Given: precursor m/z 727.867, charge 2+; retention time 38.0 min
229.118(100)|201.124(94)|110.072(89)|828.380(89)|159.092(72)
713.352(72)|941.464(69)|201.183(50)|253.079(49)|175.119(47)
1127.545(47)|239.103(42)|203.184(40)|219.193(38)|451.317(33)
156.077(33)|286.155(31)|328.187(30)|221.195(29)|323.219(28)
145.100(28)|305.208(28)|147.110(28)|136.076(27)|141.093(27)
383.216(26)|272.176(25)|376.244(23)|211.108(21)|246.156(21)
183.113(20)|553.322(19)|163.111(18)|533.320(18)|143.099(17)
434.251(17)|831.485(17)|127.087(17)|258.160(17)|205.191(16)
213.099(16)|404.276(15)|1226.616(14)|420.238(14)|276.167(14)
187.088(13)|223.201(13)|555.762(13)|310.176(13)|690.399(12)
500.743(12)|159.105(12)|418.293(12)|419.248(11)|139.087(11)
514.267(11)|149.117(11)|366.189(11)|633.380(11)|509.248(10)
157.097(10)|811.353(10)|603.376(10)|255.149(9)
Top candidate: EVVWIDC[Carbamidomethyl]GIHAR
Conf.: 99%
Also possible: none
Modified residues: carbamidomethylation on C7; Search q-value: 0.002; Taxon: Penaeus vannamei; Residues whose order the peaks leave open: E1-V2, G8-I9
Marked peaks: 110.07 is immonium H | 159.09 is immonium W | 175.12 is y1 | 201.12 is a2 | 211.11 is b2-H2O | 229.12 is b2 | 246.16 is y2 | 258.16 is int VW-CO | 286.16 is int VW | 310.18 is b3-H2O | 328.19 is b3 | 366.19 is y3-NH3 | 383.22 is y3 | 514.27 is b4 | 553.32 is y5 | 555.76 is y9-NH3^2 | 713.35 is y6 | 811.35 is y7-NH3 | 828.38 is y7 | 941.46 is y8 | 1127.55 is y9 | 1226.62 is y10

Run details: The sample derives from Penaeus vannamei. Conditions of this sample: material: hepatopancreas; treatment: white spot syndrome virus infection; time: 12 h post infection. Digestion protease: trypsin. Tandem mass spectra were obtained on Q Exactive HF.